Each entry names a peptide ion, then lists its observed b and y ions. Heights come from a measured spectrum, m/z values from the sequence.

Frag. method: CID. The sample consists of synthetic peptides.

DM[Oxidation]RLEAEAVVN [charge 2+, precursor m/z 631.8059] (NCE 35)
232.129[8] y2
263.070[1] b2
331.198[2] y3
402.235[3] y4
466.711[6] b8++
500.775[5] y9++
516.245[59] b9++
531.277[3] y5
532.255[3] b4
565.779[100] b10++
574.292[16] y10++
602.314[7] y6
661.297[3] b5
731.357[3] y7
732.334[5] b6
844.441[1] y8
861.377[9] b7
932.414[9] b8
1000.542[1] y9
1031.483[35] b9
1130.551[9] b10

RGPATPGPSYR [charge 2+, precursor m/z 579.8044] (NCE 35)
175.119[19] y1
214.130[5] b2
242.137[2] b5++
311.183[3] b3
319.174[1] b7++
338.182[12] y2
367.701[2] b8++
382.220[17] b4
389.198[3] y7++
411.217[6] b9++
424.717[3] y8++
425.214[3] y3
473.243[5] y9++
483.267[91] b5
492.749[4] b10++
501.754[7] y10++
522.267[13] y4
637.342[40] b7
676.341[75] y6
734.394[3] b8
777.389[19] y7
821.426[38] b9
848.426[5] y8
945.479[54] y9
984.490[55] b10
1002.500[100] y10

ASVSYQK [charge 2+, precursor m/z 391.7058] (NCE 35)
147.113[6] y1
159.076[29] b2
258.145[5] b3
275.171[2] y2
312.671[27] y5++
345.177[8] b4
356.187[7] y6++
438.235[16] y3
508.240[2] b5
525.267[92] y4
624.335[100] y5
636.299[6] b6
711.367[12] y6